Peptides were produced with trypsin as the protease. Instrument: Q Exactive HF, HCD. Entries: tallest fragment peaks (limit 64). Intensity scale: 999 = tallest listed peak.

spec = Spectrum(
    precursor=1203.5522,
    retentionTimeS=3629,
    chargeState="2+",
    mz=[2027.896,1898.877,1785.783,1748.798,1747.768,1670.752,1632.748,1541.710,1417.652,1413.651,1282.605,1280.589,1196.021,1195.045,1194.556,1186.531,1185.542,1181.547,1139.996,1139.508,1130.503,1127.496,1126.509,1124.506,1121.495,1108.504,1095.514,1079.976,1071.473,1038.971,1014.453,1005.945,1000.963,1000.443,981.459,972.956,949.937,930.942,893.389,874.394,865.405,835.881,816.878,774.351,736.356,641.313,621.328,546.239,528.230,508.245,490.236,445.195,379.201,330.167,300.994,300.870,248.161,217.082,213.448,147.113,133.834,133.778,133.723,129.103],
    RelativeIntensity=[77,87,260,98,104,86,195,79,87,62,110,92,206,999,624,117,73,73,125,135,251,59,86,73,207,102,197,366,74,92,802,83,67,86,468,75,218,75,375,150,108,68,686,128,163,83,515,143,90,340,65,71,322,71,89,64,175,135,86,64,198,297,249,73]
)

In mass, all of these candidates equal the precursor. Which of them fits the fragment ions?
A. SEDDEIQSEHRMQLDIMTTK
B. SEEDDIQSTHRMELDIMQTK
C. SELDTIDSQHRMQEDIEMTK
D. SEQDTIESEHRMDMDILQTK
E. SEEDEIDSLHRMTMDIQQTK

SELDTIDSQHRMQEDIEMTK, candidate C. How many b and y ions match? 6 for A, 6 for B, 37 for C, 6 for D and 6 for E.

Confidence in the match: 99%
Identified fragments: p-NH3++ = 1195.045, b17++ = 1014.453, y13++ = 816.878, p-H2O++ = 1194.556, y5 = 621.328, y16++ = 981.459, b15++ = 893.389, b18++ = 1079.976, y4 = 508.245, y3 = 379.201, b15 = 1785.783, b19++ = 1130.503, b16++ = 949.937, b19-H2O++ = 1121.495, y18++ = 1095.514, y13 = 1632.748, y2 = 248.161, y6 = 736.356, y14++ = 874.394, b5 = 546.239, b2 = 217.082, b7 = 774.351, b11 = 1282.605, y7 = 865.405, y14 = 1747.768, b10-H2O = 1108.504, y10 = 1280.589, y17++ = 1038.971, b5-H2O = 528.230, y11 = 1417.652, b16 = 1898.877, b10 = 1126.509, b14 = 1670.752, b17-NH3++ = 1005.945, b6-H2O = 641.313, b13 = 1541.710, b17 = 2027.896, y15++ = 930.942, y16-NH3++ = 972.956, b18-NH3++ = 1071.473, y1-H2O = 129.103, y9 = 1124.506, b3 = 330.167, b4 = 445.195, b14++ = 835.881, y4-H2O = 490.236, y1 = 147.113, b12 = 1413.651